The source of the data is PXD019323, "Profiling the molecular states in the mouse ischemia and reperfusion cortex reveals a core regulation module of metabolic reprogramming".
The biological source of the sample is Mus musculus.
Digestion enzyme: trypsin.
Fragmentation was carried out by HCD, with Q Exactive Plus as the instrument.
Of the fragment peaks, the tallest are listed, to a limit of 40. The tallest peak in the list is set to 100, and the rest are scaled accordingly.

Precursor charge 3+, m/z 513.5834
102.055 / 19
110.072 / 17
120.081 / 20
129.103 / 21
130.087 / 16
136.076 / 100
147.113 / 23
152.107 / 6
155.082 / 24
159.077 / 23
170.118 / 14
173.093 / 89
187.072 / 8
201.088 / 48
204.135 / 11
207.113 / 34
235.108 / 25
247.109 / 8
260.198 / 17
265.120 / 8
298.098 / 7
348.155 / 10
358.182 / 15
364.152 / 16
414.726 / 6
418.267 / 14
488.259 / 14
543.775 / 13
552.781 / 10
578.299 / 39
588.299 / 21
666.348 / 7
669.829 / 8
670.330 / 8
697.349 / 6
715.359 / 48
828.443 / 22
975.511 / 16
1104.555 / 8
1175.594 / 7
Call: AEYAEFLHC[Carbamidomethyl]K[hydroxyisobutyryl]GK - 0.90
PTMs: carbamidomethylation on C9 and hydroxyisobutyrylation on K10
Precursor error: +3.2 ppm
Cleavages seen: 10 of 11
Protein: Dynamin-3 (Dnm3, Q8BZ98)
Position in protein: 78-89
Organism: Mus musculus
Measured neutral mass: 1537.728 Da
Residues the ladder does not order: A1-E2
Fragment assignments: 136.08 Imm-Y; 173.09 a2; 715.36 y5; 201.09 b2; 578.30 y4; 207.11 internal YA-CO; 235.11 internal YA; 147.11 y1; 828.44 y6; 129.10 y1-H2O; 588.30 y9 2+; 120.08 Imm-F; 102.06 Imm-E; 110.07 Imm-H; 364.15 b3; 975.51 y7; 130.09 y1-NH3; 358.18 y5 2+; 488.26 y7 2+; 418.27 y3; 543.78 y8-H2O 2+; 204.14 y2; 348.16 internal AEF; 552.78 y8 2+; 1104.56 y8; 670.33 y10 2+ 13C; 669.83 y10 2+; 298.10 internal HC[Carbamidomethyl]; 1175.59 y9; 414.73 y6 2+